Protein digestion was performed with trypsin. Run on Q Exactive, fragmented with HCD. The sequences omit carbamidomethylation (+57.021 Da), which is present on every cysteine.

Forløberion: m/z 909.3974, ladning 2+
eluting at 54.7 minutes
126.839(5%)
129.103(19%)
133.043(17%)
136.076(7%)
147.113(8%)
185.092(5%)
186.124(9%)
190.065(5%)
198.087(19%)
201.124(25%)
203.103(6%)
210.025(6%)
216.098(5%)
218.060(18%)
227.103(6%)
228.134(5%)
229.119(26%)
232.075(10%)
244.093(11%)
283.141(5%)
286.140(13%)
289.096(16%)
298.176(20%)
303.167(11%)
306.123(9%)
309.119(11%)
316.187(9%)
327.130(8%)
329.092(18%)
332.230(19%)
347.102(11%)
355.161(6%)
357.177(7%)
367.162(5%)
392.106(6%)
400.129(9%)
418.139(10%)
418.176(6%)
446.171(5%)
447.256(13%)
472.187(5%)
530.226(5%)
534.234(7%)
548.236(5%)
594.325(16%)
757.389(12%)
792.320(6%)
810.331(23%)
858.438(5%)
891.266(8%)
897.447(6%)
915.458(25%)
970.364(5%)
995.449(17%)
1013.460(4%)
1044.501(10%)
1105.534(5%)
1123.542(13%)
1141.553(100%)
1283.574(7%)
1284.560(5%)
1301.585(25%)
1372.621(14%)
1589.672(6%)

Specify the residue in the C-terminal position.
Lysine, K.

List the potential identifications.
VEGCACPEGTYFDGKK (99%)

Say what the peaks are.
129.103 = y1-H2O; 133.043 = imm(C(cam)); 136.076 = imm(Y); 147.113 = y1; 186.124 = internal GK; 190.065 = internal GC-CO; 201.124 = a2; 218.060 = internal GC; 227.103 = internal PE; 229.119 = b2; 232.075 = internal CA; 286.140 = b3; 289.096 = internal GCA; 329.092 = internal EGC-H2O; 332.230 = y3; 347.102 = internal EGC; 392.106 = internal CAC; 418.139 = internal EGCA; 418.176 = a4; 446.171 = b4; 447.256 = y4; 548.236 = internal PEGTY; 594.325 = y5; 757.389 = y6; 858.438 = y7; 897.447 = y8-H2O; 915.458 = y8; 1044.501 = y9; 1123.542 = y10-H2O; 1141.553 = y10; 1283.574 = y11-H2O; 1284.560 = y11-NH3; 1301.585 = y11; 1372.621 = y12; 1589.672 = y14

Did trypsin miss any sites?
1 left uncut: after K15.

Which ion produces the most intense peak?
Peak m/z 1141.553 -> y10: the last 10 residues (PEGTYFDGKK), charge 1+.